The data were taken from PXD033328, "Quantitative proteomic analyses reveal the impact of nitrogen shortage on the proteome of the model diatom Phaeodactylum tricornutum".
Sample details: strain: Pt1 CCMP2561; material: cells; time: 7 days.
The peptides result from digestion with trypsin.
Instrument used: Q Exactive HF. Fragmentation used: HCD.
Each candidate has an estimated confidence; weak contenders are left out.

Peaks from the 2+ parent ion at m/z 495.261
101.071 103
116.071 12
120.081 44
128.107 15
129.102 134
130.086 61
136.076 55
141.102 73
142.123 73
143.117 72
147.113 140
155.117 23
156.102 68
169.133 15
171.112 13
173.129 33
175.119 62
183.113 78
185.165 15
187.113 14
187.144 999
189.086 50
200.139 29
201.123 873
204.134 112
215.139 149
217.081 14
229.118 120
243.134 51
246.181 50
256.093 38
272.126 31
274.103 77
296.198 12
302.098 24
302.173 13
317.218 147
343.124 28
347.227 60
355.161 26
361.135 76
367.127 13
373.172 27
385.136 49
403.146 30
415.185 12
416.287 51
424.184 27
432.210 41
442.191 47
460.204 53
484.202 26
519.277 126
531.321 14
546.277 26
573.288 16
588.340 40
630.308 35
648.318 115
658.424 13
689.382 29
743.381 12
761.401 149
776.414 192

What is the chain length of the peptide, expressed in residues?
9 residues.

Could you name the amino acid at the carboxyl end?
That is lysine (K).

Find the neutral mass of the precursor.
988.507 Da, from (m/z − 1.00728) × 2.

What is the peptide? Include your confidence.
DILEGDTVK
Probability: 0.99
Not ruled out: -

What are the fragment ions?
  147.11 y1+
  246.18 y2+
  347.23 y3+
  519.28 y5+
  648.32 y6+
  761.40 y7+
  229.12 b2+
  129.10 y1-H2O+
  130.09 y1-NH3+
  630.31 y6-H2O+
  201.12 a2+
  256.09 internal GDT-H2O
  274.10 internal GDT
  302.10 internal EGD
  373.17 internal GDTV
  403.15 internal EGDT
  415.19 internal LEGD
Probably mixed in: TISTGDVLGK (2+), giving y2+ 204.13, b2+ 215.14, b3+ 302.17, y3+ 317.22, y4+ 416.29, y7+ 689.38, y8+ 776.41